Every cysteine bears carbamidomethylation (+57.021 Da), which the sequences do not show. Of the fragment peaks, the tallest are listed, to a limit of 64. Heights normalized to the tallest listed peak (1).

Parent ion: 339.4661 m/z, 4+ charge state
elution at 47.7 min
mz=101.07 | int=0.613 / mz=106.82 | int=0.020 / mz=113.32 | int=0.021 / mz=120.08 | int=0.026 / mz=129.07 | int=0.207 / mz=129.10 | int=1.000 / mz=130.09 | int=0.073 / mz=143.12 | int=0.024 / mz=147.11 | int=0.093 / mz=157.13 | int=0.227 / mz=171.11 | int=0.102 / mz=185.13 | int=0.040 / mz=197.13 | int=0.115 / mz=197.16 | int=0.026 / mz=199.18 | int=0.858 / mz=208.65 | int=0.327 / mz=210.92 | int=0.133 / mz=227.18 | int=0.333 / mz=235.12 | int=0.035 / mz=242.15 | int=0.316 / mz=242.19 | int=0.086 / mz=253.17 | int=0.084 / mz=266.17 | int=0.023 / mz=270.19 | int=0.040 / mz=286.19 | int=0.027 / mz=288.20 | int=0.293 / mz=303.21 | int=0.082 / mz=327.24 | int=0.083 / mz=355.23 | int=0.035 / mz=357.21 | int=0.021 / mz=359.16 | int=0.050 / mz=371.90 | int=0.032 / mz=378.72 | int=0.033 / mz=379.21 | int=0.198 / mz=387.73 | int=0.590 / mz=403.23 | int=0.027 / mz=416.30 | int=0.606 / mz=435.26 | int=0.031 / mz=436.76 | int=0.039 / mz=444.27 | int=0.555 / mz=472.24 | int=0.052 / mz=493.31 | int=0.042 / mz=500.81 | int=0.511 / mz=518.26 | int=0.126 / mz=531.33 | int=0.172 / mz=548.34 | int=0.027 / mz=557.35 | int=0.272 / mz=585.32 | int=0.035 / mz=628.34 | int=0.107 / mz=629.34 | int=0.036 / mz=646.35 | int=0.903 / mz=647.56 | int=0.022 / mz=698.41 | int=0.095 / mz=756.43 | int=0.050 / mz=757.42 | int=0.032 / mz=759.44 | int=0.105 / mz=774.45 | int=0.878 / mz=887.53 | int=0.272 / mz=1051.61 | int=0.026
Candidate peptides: {"IGALLIKDDLRK": "high, 99%"}
Elemental formula: C61H111N17O17; Theoretical neutral mass: 1353.8344 Da; Precursor mass error: +0.7 ppm; Bonds covered: 10 of 11; Protein match: Phosphate acyltransferase (plsX, Q18B41); Residues: 259-270; Species: Clostridioides difficile
Peak assignments: 101.07 -> int. GA-CO, 129.07 -> int. GA, 129.10 -> y(1)-H2O, 130.09 -> y(1)-NH3, 143.12 -> a(2), 147.11 -> y(1), 157.13 -> int. AL-CO, 171.11 -> b(2), 185.13 -> int. AL, 199.18 -> int. LL-CO, 208.65 -> y(3)++, 227.18 -> int. LL, 242.15 -> b(3), 242.19 -> int. IK, 266.17 -> y(4)++, 270.19 -> int. LR, 286.19 -> y(2)-NH3, 303.21 -> y(2), 327.24 -> a(4), 355.23 -> b(4), 357.21 -> int. IKD, 359.16 -> int. KDD, 371.90 -> y(9)+++, 378.72 -> y(6)-H2O++, 379.21 -> y(6)-NH3++, 387.73 -> y(6)++, 416.30 -> y(3), 435.26 -> y(7)-H2O++, 444.27 -> y(7)++, 472.24 -> int. IKDD, 500.81 -> y(8)++, 531.33 -> y(4), 548.34 -> y(9)-H2O++, 557.35 -> y(9)++, 628.34 -> y(5)-H2O, 646.35 -> y(5), 756.43 -> y(6)-H2O, 757.42 -> y(6)-NH3, 774.45 -> y(6), 887.53 -> y(7)

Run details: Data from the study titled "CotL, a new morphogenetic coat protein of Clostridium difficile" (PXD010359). The sample analysed here came from Clostridioides difficile 630. Recorded for this sample: strain: 630; material: spores; extract: total spore proteins, urea 8 M. Cleavage enzyme: trypsin. The mass spectrometer used was Q Exactive HF, with HCD as the fragmentation method.